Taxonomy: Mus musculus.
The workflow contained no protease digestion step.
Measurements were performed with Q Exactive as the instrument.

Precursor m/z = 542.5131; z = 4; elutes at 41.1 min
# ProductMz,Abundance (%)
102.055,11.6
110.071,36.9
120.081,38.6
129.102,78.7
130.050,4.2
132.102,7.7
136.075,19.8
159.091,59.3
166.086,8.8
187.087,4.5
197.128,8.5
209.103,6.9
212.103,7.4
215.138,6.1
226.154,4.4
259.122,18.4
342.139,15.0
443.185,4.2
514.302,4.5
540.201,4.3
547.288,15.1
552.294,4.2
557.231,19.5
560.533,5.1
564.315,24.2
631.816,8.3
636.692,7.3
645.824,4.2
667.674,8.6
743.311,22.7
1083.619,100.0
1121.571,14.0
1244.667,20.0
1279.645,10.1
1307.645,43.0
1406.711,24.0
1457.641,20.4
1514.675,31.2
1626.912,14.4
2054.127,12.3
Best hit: ELKPNAGSDRAWVWNTHAD (probable)
Mods: none; Calculated mass: 2166.0243 Da; Share of listed intensity explained: 47%; Bond coverage: 6 of 18; Measured neutral mass: 2166.023 Da; Order not fixed by the main ion series: E1-A6, S8-V13, H17-D19
Peak labels: y3+ (342.139), y4+ (443.185), y5+ (557.231), y6+ (743.311), y12+ (1457.641), y13+ (1514.675), y5-NH3+ (540.201), b5-H2O+ (564.315), b11-H2O+ (1121.571), b12-H2O+ (1307.645), b13-H2O+ (1406.711), a1+ (102.055), a2+ (215.138), HA internal (209.103), PN internal (212.103), KP internal (226.154), imm. H (110.071), imm. W (159.091)